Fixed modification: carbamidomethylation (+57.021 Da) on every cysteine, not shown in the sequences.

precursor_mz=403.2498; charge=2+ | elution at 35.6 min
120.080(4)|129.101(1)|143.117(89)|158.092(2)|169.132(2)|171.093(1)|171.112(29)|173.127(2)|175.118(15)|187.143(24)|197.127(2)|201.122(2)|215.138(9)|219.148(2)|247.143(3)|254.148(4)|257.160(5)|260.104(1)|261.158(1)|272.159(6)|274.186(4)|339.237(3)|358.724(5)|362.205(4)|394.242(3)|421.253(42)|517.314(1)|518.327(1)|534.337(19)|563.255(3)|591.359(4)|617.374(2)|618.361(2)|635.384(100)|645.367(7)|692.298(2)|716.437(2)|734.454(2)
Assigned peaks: y(1) 175.12 | y(2) 274.19 | y(3) 421.25 | y(4) 534.34 | y(5) 635.38 | y(6) 734.45 | b(2) 171.11 | b(3) 272.16 | y(1)-17 158.09 | y(2)-17 257.16 | y(4)-17 517.31 | y(5)-18 617.37 | y(5)-17 618.36 | y(6)-18 716.44 | y(6)-18(2+) 358.72 | b(3)-18 254.15 | a(2) 143.12 | prec-18(2+) 394.24 | internal-VT-28 173.13 | internal-TI-28 187.14 | internal-TI-18 197.13 | internal-VT 201.12 | internal-TI 215.14 | internal-FV-28 219.15 | internal-FV 247.14 | internal-IF 261.16 | internal-TIF 362.21 | immonium F 120.08
Rank 1: AVTIFVR (prob. 99%)
Theoretical neutral mass: 804.4858 Da | Precursor error: -0.9 ppm | Intensity explained: 94% | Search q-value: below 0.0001 | Source protein: T-complex protein 1 subunit epsilon (cct-5, P47209) | Species: Caenorhabditis elegans | Order not fixed by the main ion series: none

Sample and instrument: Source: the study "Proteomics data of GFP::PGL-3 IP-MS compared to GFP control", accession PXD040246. The sample was sourced from Caenorhabditis elegans. Sample conditions: material: embryos; treatment: heat stress (26 °C); extract: GFP-Trap immunoprecipitation. The protease used was trypsin. Run on Orbitrap Exploris 480, fragmented with HCD.